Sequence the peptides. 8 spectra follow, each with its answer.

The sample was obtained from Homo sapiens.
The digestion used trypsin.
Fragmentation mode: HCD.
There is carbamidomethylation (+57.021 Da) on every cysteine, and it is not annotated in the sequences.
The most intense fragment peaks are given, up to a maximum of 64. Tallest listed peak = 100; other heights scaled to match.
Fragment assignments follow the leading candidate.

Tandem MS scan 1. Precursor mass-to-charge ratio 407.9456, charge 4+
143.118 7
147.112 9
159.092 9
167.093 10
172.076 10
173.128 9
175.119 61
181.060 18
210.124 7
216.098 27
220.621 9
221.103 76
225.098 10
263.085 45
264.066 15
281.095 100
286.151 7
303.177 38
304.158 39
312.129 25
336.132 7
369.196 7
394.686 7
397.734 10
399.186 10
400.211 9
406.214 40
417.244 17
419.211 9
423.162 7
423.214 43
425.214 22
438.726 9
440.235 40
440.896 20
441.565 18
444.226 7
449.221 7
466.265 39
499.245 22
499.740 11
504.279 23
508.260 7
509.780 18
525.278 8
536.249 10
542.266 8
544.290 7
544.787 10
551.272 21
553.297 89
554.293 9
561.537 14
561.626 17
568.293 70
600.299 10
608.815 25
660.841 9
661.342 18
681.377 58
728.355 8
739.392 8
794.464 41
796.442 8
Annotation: y9^2 (553.297); y4 (568.293); y1 (175.119); y5 (681.377); y3-NH3 (423.214); y6 (794.464); y3 (440.235); y7^2 (466.265); y2 (303.177); y10-H2O^2 (608.815); internal-SSH (312.129); internal-SSHL (425.214); y4-NH3 (551.272); y8^2 (509.780); internal-SH (225.098); y9-NH3^2 (544.787); y6^2 (397.734); y3^2 (220.621); y9^3 (369.196); y2-NH3 (286.151); y9-H2O^2 (544.290)
Suggested sequence: CFSQ(deam)SSHLIQHQR
Confidence: 0.98
Not ruled out: -
Backbone bonds with an ion: 9 of 12
Observed mass: 1627.753 Da
Order not fixed by the main ion series: C1-Q4

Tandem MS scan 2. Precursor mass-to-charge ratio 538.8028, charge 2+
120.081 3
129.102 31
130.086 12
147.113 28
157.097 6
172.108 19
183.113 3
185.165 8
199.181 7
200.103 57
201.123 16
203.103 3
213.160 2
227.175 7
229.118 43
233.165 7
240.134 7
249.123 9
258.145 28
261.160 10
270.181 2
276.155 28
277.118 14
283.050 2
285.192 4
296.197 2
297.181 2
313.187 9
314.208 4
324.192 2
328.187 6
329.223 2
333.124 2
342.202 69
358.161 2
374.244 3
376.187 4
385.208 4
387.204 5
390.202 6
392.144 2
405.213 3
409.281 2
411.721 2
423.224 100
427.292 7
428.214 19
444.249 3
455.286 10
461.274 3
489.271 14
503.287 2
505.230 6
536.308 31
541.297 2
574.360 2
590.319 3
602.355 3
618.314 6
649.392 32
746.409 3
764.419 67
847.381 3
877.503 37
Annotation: y3 (423.224); internal-IDL (342.202); y6 (764.419); b2 (200.103); internal-ID (229.118); y7 (877.503); y5 (649.392); y1-H2O (129.102); y4 (536.308); y2 (276.155); y1 (147.113); y2-H2O (258.145); a2 (172.108); b4 (428.214); internal-ID-CO (201.123); internal-FE (277.118); internal-DLIF (489.271); y1-NH3 (130.086); internal-IDLI (455.286); internal-IF (261.160); internal-FE-CO (249.123); b3 (313.187); internal-VI-CO (185.165); internal-LI (227.175); internal-LI-CO (199.181); internal-IF-CO (233.165); internal-VID (328.187); internal-IFE (390.202); a3 (285.192); internal-LIF (374.244); F immonium (120.081); y6-H2O (746.409); y3-H2O (405.213); b5 (541.297); internal-LIFE (503.287); internal-VI (213.160)
Suggested sequence: (carb)-GVIDLIFEK
Confidence: 0.99
Not ruled out: -
Backbone bonds with an ion: 7 of 8
Observed mass: 1075.591 Da
Order not fixed by the main ion series: G1-V2

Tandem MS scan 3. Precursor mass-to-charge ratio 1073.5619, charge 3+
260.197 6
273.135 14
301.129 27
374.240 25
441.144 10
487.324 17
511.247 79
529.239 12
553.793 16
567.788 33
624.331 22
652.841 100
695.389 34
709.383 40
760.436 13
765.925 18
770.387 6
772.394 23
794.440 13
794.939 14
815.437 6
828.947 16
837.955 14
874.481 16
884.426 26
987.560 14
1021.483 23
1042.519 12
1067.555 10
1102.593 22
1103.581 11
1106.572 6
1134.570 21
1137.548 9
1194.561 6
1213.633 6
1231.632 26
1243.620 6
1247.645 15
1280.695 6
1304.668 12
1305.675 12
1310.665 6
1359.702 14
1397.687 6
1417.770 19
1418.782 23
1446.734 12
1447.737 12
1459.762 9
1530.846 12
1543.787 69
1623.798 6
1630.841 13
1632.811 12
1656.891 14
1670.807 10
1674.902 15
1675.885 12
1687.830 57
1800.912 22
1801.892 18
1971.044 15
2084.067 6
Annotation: b11^2 (652.841); b8^2 (511.247); y13 (1543.787); y15 (1687.830); b12^2 (709.383); b9^2 (567.788); b2 (301.129); b7 (884.426); y10 (1231.632); y3 (374.240); b12 isotope (1418.782); y13^2 (772.394); b8 (1021.483); b10^2 (624.331); y9 (1102.593); y16 (1800.912); b9 (1134.570); b12 (1417.770); b13^2 (765.925); y4 (487.324); y7 (874.481); b15-H2O^2 (828.947); y18 (1971.044); b10 (1247.645); b15 (1674.902); b14^2 isotope (794.939); b15^2 (837.955); b15-H2O (1656.891); y8 (987.560); a2 (273.135); y11 (1359.702); y6 (760.436); b14^2 (794.440); y12 isotope (1447.737); b13 (1530.846); b4 (529.239); b11 isotope (1305.675); b11 (1304.668); y12 (1446.734); y15-NH3 (1670.807); precursor-NH3^3 (1067.555); a9 (1106.572); y2 (260.197); b6 (770.387); y10-H2O (1213.633)
Suggested sequence: HYLDQLNHILGILGSPSQEDLNCIINLK with an M+1 precursor
Confidence: 0.90
Not ruled out: -
Backbone bonds with an ion: 22 of 27
Observed mass: 3217.664 Da (M+1 peak)
Order not fixed by the main ion series: H1-Y2, L3-D4, Q5-L6, C23-I24, L27-K28

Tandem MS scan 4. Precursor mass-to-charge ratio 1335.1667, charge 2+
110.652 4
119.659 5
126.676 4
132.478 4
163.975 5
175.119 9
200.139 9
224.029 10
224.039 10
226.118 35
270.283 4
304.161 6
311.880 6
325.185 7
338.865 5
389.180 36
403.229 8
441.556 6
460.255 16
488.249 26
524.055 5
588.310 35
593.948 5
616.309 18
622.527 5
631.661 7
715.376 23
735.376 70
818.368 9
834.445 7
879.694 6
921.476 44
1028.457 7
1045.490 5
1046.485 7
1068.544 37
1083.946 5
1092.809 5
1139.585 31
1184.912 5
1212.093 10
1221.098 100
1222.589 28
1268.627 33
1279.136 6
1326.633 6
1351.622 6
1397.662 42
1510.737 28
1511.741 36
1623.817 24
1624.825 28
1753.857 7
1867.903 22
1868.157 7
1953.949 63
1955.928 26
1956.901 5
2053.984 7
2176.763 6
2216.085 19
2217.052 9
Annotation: y21^2 (1221.098); y6 (735.376); y17 (1953.949); y8 (921.476); y12 (1397.662); y9 (1068.544); b13-H2O (1511.741); internal-PQY (389.180); internal-PQ (226.118); y5 (588.310); y11 (1268.627); y10 (1139.585); y13 (1510.737); y14 isotope (1624.825); internal-PQYV (488.249); y14 (1623.817); b6 (715.376); y19 (2216.085); b5 (616.309); y21-H2O^2 (1212.093); a2 (200.139); y1 (175.119); y3 (403.229); b9-NH3 (1028.457); y7 (834.445); b9 isotope (1046.485); b3 (325.185); y2 (304.161); b9 (1045.490)
Suggested sequence: NLPQYVSNELLEEAFSVFGQVER with an M+1 precursor
Confidence: 0.90
Not ruled out: -
Backbone bonds with an ion: 18 of 22
Observed mass: 2668.319 Da (M+1 peak)
Order not fixed by the main ion series: N1-L2, S7-E9, G19-Q20

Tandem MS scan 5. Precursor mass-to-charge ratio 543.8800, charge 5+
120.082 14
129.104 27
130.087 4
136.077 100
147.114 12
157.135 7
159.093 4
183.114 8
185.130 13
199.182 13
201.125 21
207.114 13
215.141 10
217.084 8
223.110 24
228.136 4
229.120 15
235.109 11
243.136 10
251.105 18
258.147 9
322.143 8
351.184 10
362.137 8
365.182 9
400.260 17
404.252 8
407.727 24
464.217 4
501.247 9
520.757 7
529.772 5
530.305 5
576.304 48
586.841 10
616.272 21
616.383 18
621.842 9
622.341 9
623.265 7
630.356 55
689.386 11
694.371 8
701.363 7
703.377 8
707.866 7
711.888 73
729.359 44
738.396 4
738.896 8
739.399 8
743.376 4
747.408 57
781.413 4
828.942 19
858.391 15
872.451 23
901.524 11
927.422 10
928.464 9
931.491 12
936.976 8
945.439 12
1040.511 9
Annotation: Y immonium (136.077); y12^2 (711.888); y13^2 (747.408); y11^2 (630.356); y5 (576.304); b6 (729.359); y1-H2O (129.104); internal-SY-CO (223.110); y15^2 (872.451); a2 (201.125); y14^2 (828.942); internal-SY (251.105); b2 (229.120); internal-YA-CO (207.114); y1 (147.114); y8 (931.491); internal-YA (235.109); y6 (689.386); y10^2 (586.841); internal-EL (243.136); internal-EL-CO (215.141); b9-H2O (1040.511); internal-TRNE (501.247); b6^2 (365.182); y11-NH3^2 isotope (622.341); y2-H2O (258.147); y16-NH3^2 (928.464); y11-NH3^2 (621.842); y13-NH3^2 isotope (739.399); y3 (404.252); internal-SYA (322.143); y12-NH3^2 (703.377); y13-NH3^2 (738.896); y16^2 (936.976); internal-DT (217.084); b9-H2O^2 (520.757); a6 (701.363); y13-H2O^2 (738.396); y1-NH3 (130.087)
Suggested sequence: IDTRNELESYAYSLKNQIGDKEK with an M+1 precursor
Confidence: 0.90
Not ruled out: -
Backbone bonds with an ion: 14 of 22
Observed mass: 2714.364 Da (M+1 peak)
Order not fixed by the main ion series: I1-D2, T3-E6, L14-K15, N16-Q17, G19-D20, K21-E22

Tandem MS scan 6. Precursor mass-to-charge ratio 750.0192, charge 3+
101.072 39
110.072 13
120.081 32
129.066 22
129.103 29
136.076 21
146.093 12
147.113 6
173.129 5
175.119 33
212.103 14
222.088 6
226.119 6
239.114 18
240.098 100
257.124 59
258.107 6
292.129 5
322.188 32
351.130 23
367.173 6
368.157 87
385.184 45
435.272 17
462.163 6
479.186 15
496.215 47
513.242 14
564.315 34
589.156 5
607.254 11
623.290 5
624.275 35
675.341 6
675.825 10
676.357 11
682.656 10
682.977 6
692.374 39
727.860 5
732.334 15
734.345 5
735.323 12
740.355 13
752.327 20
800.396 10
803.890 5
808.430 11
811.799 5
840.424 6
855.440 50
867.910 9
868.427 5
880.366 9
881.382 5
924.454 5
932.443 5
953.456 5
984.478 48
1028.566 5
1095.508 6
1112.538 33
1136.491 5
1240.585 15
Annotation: b2 (240.098); b3 (368.157); internal-QQ (257.124); y6 (855.440); y7 (984.478); b4 (496.215); internal-QQQ (385.184); y5 (692.374); Q immonium (101.072); b5 (624.275); y4 (564.315); y8 (1112.538); y1 (175.119); y2 (322.188); F immonium (120.081); b3-NH3 (351.130); Y immonium (136.076); b6 (752.327); y3 (435.272); b4-NH3 (479.186); internal-QQQQ (513.242); a2 (212.103); y10-H2O^2 (675.825); y13-H2O^2 (867.910); internal-QE (258.107); b2-H2O (222.088); y8-NH3 (1095.508); y5-NH3 (675.341); y14-NH3^2 (932.443); y12-H2O^2 (803.890); internal-YQ (292.129)
Suggested sequence: (pyro)-QQQQQQQQQQEYQELFR
Confidence: 0.99
Not ruled out: -
Backbone bonds with an ion: 13 of 16
Observed mass: 2247.036 Da
Order not fixed by the main ion series: Q1-Q2

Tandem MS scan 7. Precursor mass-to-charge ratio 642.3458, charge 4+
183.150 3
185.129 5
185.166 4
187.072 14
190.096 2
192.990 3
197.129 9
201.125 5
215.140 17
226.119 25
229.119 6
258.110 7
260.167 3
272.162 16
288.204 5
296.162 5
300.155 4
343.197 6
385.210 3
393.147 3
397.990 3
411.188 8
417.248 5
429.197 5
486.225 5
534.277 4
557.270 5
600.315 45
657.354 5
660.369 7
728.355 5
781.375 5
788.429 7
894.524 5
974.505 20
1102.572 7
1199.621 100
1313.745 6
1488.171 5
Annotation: y9 (1199.621); y9^2 (600.315); internal-PQ (226.119); y7 (974.505); a2 (215.140); internal-TAV (272.162); internal-AD (187.072); b4-H2O (411.188); y8 (1102.572); y6 (788.429); internal-GEA (258.110); y5 (660.369); internal-ATAV (343.197); internal-DL (229.119); y3 (417.248); b4 (429.197); b3-H2O (296.162); y2 (288.204); b7 (728.355); internal-IA (185.129); b8-H2O (781.375); internal-DL-CO (201.125); internal-IAD (300.155); internal-EALA (385.210)
Suggested sequence: EIADLGEALATAVIPQWQKDELR
Confidence: 0.90
Not ruled out: -
Backbone bonds with an ion: 9 of 22
Observed mass: 2565.354 Da
Order not fixed by the main ion series: E1-D4, L5-E7, A8-I14, K19-D20, L22-R23

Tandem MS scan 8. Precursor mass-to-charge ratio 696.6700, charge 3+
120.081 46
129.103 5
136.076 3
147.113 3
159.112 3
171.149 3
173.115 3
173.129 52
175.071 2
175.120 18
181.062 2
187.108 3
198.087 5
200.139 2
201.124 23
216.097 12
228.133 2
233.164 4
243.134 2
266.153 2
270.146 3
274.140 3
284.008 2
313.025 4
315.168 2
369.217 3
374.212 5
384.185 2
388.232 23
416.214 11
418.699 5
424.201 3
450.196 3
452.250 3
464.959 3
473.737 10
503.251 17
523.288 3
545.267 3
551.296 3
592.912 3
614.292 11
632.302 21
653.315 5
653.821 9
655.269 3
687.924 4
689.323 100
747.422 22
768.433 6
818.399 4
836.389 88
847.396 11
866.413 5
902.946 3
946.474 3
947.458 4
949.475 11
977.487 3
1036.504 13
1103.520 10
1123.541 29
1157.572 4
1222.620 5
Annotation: y6 (689.323); y7 (836.389); a2 (173.129); F immonium (120.081); y10 (1123.541); b2 (201.124); y3 (388.232); y5 (632.302); y1 (175.120); y9 (1036.504); internal-NT (216.097); y8 (949.475); y5-H2O (614.292); b4 (416.214); b8-H2O (847.396); internal-NT-H2O (198.087); y7^2 (418.699); y11 (1222.620); b9-NH3 (947.458); b5-H2O (545.267); internal-SV-CO (159.112); b9-H2O (946.474); internal-SV (187.108); internal-SVS (274.140); internal-NTFS (450.196); internal-SS (175.071); b3 (315.168)
Suggested sequence: TVNTFSQSVSSLFGEDNVR with an M+1 precursor
Confidence: 0.85
Not ruled out: -
Backbone bonds with an ion: 12 of 18
Observed mass: 2086.988 Da (M+1 peak)
Order not fixed by the main ion series: T1-V2, F5-S8, E15-D16, N17-V18